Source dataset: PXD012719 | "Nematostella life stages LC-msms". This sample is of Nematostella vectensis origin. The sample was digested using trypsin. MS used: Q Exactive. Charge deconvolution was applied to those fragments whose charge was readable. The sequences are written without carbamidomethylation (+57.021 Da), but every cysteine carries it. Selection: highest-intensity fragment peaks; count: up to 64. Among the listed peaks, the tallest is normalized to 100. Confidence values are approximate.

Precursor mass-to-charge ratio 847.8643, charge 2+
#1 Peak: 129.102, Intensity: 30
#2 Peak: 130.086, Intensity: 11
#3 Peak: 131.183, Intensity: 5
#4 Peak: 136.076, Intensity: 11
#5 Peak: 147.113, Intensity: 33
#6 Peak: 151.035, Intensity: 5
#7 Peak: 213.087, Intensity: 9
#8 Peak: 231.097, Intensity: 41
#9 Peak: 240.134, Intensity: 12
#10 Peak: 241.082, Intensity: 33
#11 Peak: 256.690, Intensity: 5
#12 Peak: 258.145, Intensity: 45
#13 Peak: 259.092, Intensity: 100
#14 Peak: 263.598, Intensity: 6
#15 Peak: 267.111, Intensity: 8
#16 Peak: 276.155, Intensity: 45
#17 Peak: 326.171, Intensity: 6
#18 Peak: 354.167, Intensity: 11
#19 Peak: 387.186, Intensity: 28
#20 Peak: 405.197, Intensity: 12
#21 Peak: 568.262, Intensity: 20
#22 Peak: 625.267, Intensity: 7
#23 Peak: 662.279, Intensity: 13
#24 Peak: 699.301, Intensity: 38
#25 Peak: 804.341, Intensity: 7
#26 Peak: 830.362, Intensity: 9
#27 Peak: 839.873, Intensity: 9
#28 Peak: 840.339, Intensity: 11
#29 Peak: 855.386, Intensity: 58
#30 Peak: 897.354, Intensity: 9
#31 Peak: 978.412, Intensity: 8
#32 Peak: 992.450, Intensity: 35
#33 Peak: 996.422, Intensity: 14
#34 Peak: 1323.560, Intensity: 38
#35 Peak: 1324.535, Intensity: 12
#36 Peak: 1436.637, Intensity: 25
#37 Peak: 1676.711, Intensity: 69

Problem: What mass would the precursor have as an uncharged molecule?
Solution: 1693.714 Da, obtained as 2 × (m/z − 1.00728).

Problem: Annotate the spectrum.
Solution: 147.113: y1; 276.155: y2; 405.197: y3; 568.262: y4; 699.301: y5; 855.386: y7; 992.450: y8; 1323.560: y11; 662.279: y11 2+; 1436.637: y12; 259.092: b2; 840.339: b7; 897.354: b8; 996.422: b9; 129.102: y1-H2O; 130.086: y1-NH3; 258.145: y2-H2O; 387.186: y3-H2O; 241.082: b2-H2O; 354.167: b3-H2O; 978.412: b9-H2O; 231.097: a2; 136.076: imm. Y

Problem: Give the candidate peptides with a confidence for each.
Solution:
#1 EEISDEHGVMYEEK (secure)

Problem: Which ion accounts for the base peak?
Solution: For m/z 259.092, the assignment is b2: the first 2 residues (EE), charge 1+.

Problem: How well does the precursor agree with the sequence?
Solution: Since the calculated m/z is 847.8643, the error works out to 0.0 ppm.

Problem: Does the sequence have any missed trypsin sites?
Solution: No, none.